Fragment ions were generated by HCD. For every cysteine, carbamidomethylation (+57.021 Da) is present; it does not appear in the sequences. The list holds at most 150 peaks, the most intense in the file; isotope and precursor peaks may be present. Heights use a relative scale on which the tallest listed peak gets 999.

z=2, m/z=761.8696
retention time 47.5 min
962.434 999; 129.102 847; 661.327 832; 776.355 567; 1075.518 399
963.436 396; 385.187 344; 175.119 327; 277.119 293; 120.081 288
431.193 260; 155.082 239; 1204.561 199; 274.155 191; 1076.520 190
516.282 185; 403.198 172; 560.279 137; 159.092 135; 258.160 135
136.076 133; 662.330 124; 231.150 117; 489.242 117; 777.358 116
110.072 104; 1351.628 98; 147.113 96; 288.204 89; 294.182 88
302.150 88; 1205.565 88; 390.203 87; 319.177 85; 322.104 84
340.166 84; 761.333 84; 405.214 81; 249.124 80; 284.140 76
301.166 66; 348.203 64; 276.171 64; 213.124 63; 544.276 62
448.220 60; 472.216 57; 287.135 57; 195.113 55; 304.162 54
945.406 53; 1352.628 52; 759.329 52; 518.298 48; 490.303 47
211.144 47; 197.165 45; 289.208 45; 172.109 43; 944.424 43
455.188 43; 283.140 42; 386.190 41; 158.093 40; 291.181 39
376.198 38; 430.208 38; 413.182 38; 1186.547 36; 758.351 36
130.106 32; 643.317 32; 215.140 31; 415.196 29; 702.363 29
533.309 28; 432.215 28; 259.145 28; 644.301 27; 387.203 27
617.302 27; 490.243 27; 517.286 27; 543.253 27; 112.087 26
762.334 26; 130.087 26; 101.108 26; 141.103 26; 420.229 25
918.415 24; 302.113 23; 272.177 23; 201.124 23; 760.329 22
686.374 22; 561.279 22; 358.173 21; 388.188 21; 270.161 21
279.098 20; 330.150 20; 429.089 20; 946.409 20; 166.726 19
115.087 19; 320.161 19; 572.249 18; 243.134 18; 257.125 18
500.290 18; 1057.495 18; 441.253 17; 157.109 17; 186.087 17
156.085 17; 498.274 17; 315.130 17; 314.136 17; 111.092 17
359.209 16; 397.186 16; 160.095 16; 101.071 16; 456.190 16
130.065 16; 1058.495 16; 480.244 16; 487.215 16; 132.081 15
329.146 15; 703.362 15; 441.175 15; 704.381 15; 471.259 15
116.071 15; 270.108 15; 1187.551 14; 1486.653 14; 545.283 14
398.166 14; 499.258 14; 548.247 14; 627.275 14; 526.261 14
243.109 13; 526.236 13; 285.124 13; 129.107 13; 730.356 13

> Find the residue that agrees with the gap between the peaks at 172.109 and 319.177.
Delta = 147.068; match: phenylalanine (F) (residue mass 147.068).

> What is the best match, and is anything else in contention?
[Carbamyl]-KFEIWDTAGQER
Reliability: 99%

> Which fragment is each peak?
y1 at 175.119 | y2 at 304.162 | y4 at 489.242 | y5 at 560.279 | y6 at 661.327 | y7 at 776.355 | y8 at 962.434 | y9 at 1075.518 | y10 at 1204.561 | y11 at 1351.628 | b1 at 172.109 | b2 at 319.177 | b3 at 448.220 | y1-H2O at 157.109 | y1-NH3 at 158.093 | y2-NH3 at 287.135 | y3-NH3 at 415.196 | y4-NH3 at 472.216 | y5-NH3 at 543.253 | y6-H2O at 643.317 | y6-NH3 at 644.301 | y7-H2O at 758.351 | y7-NH3 at 759.329 | y8-H2O at 944.424 | y8-NH3 at 945.406 | y10-H2O at 1186.547 | b2-H2O at 301.166 | b2-NH3 at 302.150 | b3-H2O at 430.208 | b3-NH3 at 431.193 | b4-NH3 at 544.276 | b5-NH3 at 730.356 | a2 at 291.181 | a3 at 420.229 | int GQ at 186.087 | int EI-CO at 215.140 | int EI at 243.134 | int FE-CO at 249.124 | int AGQ at 257.125 | int FE at 277.119 | int WD at 302.113 | int GQE at 315.130 | int TAGQ at 358.173 | int FEI at 390.203 | imm(Q) at 101.071 | imm(K) at 101.108 | imm(R-NH3) at 112.087 | imm(F) at 120.081 | imm(W) at 159.092 | imm(W) isotope at 160.095 | y4 isotope at 490.243 | b4-NH3 isotope at 545.283 | y5 isotope at 561.279 | y6 isotope at 662.330 | y7-NH3 isotope at 760.329 | y7 isotope at 777.358 | y8-NH3 isotope at 946.409 | y8 isotope at 963.436 | y9 isotope at 1076.520 | y10-H2O isotope at 1187.551 | y10 isotope at 1205.565 | y11 isotope at 1352.628